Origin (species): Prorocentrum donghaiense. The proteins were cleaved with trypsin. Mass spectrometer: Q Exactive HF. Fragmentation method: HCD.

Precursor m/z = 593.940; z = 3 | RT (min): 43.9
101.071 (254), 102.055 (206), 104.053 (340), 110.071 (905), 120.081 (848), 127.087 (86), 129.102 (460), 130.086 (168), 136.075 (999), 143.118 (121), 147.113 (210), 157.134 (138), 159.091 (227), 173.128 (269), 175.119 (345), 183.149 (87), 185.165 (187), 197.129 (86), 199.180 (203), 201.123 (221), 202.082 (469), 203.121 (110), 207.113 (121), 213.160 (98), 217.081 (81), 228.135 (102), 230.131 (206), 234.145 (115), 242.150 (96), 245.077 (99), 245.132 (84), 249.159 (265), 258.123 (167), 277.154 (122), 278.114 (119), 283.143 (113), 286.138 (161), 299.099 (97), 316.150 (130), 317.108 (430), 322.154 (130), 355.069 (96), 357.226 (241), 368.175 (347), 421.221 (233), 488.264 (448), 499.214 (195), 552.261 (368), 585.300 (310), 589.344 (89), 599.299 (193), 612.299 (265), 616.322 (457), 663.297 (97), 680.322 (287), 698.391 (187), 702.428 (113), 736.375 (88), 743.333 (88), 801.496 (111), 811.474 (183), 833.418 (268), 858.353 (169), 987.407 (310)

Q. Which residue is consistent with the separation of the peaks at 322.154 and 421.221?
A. The interval measures 99.067 and matches valine (V), residue mass 99.068.

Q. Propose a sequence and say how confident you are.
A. MVHMLMDELQMVM[Oxidation]R (0.99)

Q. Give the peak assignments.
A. [(101.071, "Imm-Q"), (102.055, "Imm-E"), (104.053, "Imm-M"), (110.071, "Imm-H"), (175.119, "y1"), (203.121, "a2"), (322.154, "y2"), (357.226, "y3-CH4SO"), (368.175, "b3"), (421.221, "y3"), (488.264, "y4-CH4SO"), (499.214, "b4"), (552.261, "y4"), (612.299, "b5"), (616.322, "y5-CH4SO"), (663.297, "y5-NH3"), (680.322, "y5"), (743.333, "b6"), (987.407, "b8")]

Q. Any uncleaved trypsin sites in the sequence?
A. There are none.

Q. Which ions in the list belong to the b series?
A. b3, b4, b5, b6 and b8.